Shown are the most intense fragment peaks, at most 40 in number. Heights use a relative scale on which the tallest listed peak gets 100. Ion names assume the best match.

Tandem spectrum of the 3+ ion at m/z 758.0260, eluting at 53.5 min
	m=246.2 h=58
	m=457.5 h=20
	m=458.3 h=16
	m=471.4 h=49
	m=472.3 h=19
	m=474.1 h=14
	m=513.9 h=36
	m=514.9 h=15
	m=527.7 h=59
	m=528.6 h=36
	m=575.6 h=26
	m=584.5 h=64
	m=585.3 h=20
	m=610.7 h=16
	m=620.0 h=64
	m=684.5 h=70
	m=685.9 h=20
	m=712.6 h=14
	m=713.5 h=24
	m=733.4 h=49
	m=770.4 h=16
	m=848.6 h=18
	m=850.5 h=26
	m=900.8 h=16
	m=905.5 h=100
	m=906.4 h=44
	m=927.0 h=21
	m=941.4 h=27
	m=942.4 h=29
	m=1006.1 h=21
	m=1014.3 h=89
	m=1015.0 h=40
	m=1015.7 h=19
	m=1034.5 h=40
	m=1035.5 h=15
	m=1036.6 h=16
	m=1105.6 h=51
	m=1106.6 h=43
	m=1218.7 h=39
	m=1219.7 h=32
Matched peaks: y2 +AR 246.2 | y6 733.4 | y7 +D 848.6 | y8 +G 905.5 | y9 +E 1034.5 | y10 +A 1105.6 | y11 +L 1218.7 | y16++ 927.0 | b7 941.4 | b7++ 471.4 | b8++ +L 527.7 | b9++ +L 584.5 | b10++ +A 620.0 | b11++ +E 684.5 | b13++ +GD 770.4 | b14++ +C(cam) 850.5 | b17++ +VLD 1014.3 | b8-H2O 1036.6 | y8 13C 906.4 | y9 13C 1035.5 | y10 13C 1106.6 | y11 13C 1219.7
Proposed peptide: C(cam)C(cam)VIRDHLLAEGDC(cam)VLDAR
Confidence in the match: 99%
Monoisotopic mass: 2271.0558 Da | Mass error: +0.1 ppm | Protein: Profilin (PFN3, K4IWU4) | Position in protein: 71-89

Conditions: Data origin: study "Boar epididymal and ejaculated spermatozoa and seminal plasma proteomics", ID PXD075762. The sample is from Sus scrofa domesticus. Conditions of this sample: strain: Pietrain; material: epididymal spermatozoa; health: mature fertile; fraction: gel band 18; extract: SDS extraction, SDS-PAGE in-gel tryptic digest. Protein digestion was performed with trypsin. How were the spectra acquired? On LTQ Orbitrap Velos, using CID. MS2 resolution: low (0.5 m/z tolerance).